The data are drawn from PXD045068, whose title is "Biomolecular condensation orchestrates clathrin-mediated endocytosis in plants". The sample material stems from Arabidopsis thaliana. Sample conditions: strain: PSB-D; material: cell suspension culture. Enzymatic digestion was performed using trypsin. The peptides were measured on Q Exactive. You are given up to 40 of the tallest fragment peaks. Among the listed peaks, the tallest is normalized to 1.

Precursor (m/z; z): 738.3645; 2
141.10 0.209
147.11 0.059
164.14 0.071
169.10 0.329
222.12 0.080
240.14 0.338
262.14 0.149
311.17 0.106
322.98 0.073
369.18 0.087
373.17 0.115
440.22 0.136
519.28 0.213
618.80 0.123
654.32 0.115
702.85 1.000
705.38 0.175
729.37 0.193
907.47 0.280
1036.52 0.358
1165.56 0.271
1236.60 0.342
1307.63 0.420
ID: APAAEETTSVKEDK (confidence 99%)
Mods: none
Chemical formula: C61H102N16O26
Calculated mass: 1474.7151 Da
Intensity explained: 96%
Cleavages seen: 10 of 13
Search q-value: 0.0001
Precursor neutral mass: 1474.714 Da
Order not fixed by the main ion series: S9-V10, K11-E12
What each peak is: 147.11 (y(1)), 262.14 (y(2)), 519.28 (y(4)), 705.38 (y(6)), 907.47 (y(8)), 1036.52 (y(9)), 1165.56 (y(10)), 1236.60 (y(11)), 618.80 (y(11) 2+), 1307.63 (y(12)), 654.32 (y(12) 2+), 702.85 (y(13) 2+), 169.10 (b(2)), 240.14 (b(3)), 311.17 (b(4)), 440.22 (b(5)), 373.17 (y(3)-H2O), 222.12 (b(3)-H2O), 141.10 (a(2)), 729.37 (prec-H2O 2+)